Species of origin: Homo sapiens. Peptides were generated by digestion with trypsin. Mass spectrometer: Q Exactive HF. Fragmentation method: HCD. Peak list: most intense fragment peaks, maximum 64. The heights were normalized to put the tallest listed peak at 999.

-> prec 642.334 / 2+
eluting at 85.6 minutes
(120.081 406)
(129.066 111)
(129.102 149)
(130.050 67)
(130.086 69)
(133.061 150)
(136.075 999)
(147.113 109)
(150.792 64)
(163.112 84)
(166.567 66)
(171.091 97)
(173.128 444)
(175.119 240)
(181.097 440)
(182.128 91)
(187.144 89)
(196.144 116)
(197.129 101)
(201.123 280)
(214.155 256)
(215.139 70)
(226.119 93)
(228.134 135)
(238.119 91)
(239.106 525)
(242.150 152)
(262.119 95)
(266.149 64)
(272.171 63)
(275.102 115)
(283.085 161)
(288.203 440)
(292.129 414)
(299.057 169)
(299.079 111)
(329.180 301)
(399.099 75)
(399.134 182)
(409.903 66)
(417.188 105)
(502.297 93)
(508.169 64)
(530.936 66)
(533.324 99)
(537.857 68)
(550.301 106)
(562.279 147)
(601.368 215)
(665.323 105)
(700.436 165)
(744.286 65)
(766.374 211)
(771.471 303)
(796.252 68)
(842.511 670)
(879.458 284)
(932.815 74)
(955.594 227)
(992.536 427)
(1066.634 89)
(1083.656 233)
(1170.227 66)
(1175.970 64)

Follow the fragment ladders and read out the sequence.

In neutral form, the 2+ precursor at m/z 642.334 has a mass of 1282.653 Da.

y series, read from the C-terminus, beginning at water plus a proton (19.018):
y1 175.119: +156.101 = R
y2 288.203: +113.084 = L/I
y4 550.301: +262.098 = a mass that would fit D + F, or M + M
y5 665.323: +115.022 = D
y6 766.374: +101.051 = T
y7 879.458: +113.084 = L/I
y8 992.536: +113.078 = L/I
End of the y ladder to MH+: 291.12 = a mass that would fit Q + Y

That gives [291.12 Da]LLTD[262.098 Da]LR; these steps do not settle the rest. Mass does not tell L from I, so L stands for either.

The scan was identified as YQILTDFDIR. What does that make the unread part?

YQ accounts for the 291.12 gap (calc. 291.122).
FD accounts for the 262.098 gap (calc. 262.095).
The peptide's calculated mass is 1282.656 Da.

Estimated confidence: very strong
Annotation:
120.081  F immonium
136.075  Y immonium
175.119  y1
275.102  b2-NH3
288.203  y2
292.129  b2
550.301  y4
665.323  y5
766.374  y6
879.458  y7
992.536  y8